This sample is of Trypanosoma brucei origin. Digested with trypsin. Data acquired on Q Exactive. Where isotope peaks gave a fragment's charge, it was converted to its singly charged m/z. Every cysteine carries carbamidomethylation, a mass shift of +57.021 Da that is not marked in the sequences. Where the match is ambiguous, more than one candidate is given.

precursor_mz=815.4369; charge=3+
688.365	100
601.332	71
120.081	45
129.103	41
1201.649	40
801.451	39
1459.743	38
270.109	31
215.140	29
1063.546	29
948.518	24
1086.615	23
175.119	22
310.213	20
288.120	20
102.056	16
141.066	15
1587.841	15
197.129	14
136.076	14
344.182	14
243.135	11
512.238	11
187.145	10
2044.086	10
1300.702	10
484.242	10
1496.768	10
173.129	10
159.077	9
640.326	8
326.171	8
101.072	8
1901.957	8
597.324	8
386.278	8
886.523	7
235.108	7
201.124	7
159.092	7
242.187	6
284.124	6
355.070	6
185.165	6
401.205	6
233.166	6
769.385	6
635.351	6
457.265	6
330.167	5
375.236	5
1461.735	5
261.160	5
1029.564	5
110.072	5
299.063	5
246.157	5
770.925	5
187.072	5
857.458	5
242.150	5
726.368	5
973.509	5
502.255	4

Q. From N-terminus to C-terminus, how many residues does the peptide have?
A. 22 amino acid residues.

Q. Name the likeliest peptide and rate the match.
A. GTEITLELKPDALDFLSPETVR
Match probability: 99%

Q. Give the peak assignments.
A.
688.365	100 y6+
601.332	71 y5+
120.081	45 immonium F
129.103	41 ?
1201.649	40 ?
801.451	39 y7+
1459.743	38 y13+
270.109	31 b3-H2O+
215.140	29 int IT
1063.546	29 y9+
948.518	24 y8+
1086.615	23 ?
175.119	22 y1+
310.213	20 ?
288.120	20 b3+
102.056	16 immonium E
141.066	15 b2-H2O+
1587.841	15 y14+
197.129	14 int IT-H2O
136.076	14 ?
344.182	14 int TEI
243.135	11 int EI
512.238	11 int PDALD
187.145	10 int IT-CO
2044.086	10 y18+
1300.702	10 ?
484.242	10 b5-H2O+
1496.768	10 ?
173.129	10 int LS-CO
159.077	9 b2+
640.326	8 ?
326.171	8 int TEI-H2O
101.072	8 ?
1901.957	8 ?
597.324	8 b6-H2O+
386.278	8 ?
886.523	7 ?
235.108	7 ?
201.124	7 int LS
159.092	7 ?
242.187	6 int LK
284.124	6 int PDA
355.070	6 ?
185.165	6 ?
401.205	6 b4+
233.166	6 int FL-CO
769.385	6 ?
635.351	6 ?
457.265	6 int EITL
330.167	5 int ETV
375.236	5 y3+
1461.735	5 ?
261.160	5 int FL
1029.564	5 ?
110.072	5 ?
299.063	5 ?
246.157	5 ?
770.925	5 ?
187.072	5 int DA
857.458	5 b8+
242.150	5 ?
726.368	5 b7-H2O+
973.509	5 ?
502.255	4 b5+

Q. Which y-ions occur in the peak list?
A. y1, y3, y5, y6, y7, y8, y9, y13, y14 and y18.

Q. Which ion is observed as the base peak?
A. The ion y6+ gives the peak at m/z 688.365; it corresponds to the last 6 residues (SPETVR), charge 1+.

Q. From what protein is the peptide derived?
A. Lipophosphoglycan biosynthetic protein, putative (Tb03.28C22.1060, Q57W94), residues 216 to 237.